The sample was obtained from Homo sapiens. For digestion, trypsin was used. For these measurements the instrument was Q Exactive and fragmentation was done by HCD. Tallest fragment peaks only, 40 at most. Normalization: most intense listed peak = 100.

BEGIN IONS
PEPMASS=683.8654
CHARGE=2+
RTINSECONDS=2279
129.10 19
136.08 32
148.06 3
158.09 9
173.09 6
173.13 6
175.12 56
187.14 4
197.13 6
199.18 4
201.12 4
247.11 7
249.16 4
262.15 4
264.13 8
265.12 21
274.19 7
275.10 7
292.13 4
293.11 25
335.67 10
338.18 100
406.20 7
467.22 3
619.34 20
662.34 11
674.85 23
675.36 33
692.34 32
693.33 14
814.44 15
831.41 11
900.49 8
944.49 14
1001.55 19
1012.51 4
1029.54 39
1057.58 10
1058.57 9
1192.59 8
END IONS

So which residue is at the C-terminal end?
R = arginine.

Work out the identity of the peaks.
  175.12 y1+
  338.18 y2+
  467.22 y3+
  692.34 y5+
  619.34 y9++
  293.11 b2+
  406.20 b3+
  900.49 b7+
  1029.54 b8+
  1192.59 b9+
  158.09 y1-NH3+
  831.41 y6-NH3+
  944.49 y7-NH3+
  1057.58 y8-NH3+
  275.10 b2-H2O+
  1012.51 b8-NH3+
  265.12 a2+
  1001.55 a8+
  674.85 precursor-H2O++
  136.08 imm. Y
  675.36 precursor-H2O++ 13C

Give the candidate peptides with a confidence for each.
Q(deam)YLLRPQEYR [99%]